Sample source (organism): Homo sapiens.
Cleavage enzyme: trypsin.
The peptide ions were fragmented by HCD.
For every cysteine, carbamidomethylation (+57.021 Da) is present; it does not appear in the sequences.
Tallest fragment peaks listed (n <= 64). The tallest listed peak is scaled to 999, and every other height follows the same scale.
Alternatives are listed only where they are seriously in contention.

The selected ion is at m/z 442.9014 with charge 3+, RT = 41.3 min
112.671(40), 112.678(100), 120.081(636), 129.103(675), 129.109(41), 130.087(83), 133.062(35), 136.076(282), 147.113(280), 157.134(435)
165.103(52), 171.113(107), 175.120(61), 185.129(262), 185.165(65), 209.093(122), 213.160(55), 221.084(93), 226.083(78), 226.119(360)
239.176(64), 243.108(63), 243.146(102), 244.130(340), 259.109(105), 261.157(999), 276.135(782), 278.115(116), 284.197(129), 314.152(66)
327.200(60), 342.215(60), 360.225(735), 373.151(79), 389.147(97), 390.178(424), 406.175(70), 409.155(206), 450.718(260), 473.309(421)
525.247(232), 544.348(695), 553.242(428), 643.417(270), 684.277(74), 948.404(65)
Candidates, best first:
  FQNYMVALVNK (high)
Elemental formula: C61H95N15O16S | Observed mass: 1325.682 Da | Order taken from the database: F1-Q2
Peaks accounted for: 261.157: y2+; 276.135: b2+; 360.225: y3+; 544.348: y5+; 129.103: y1-H2O+; 120.081: immonium F; 157.134: int. AL-CO; 553.242: b4+; 390.178: b3+; 473.309: y4+; 244.130: y2-NH3+; 136.076: immonium Y; 147.113: y1+; 643.417: y6+; 185.129: int. AL; 525.247: a4+; 409.155: int. NYM; 284.197: int. VAL; 278.115: int. NY; 171.113: int. VA; 259.109: b2-NH3+; 243.146: y2-H2O+; 130.087: y1-NH3+; 373.151: b3-NH3+; 684.277: b5+; 406.175: int. QNY; 185.165: int. LV-CO; 243.108: int. QN; 342.215: y3-H2O+; 213.160: int. LV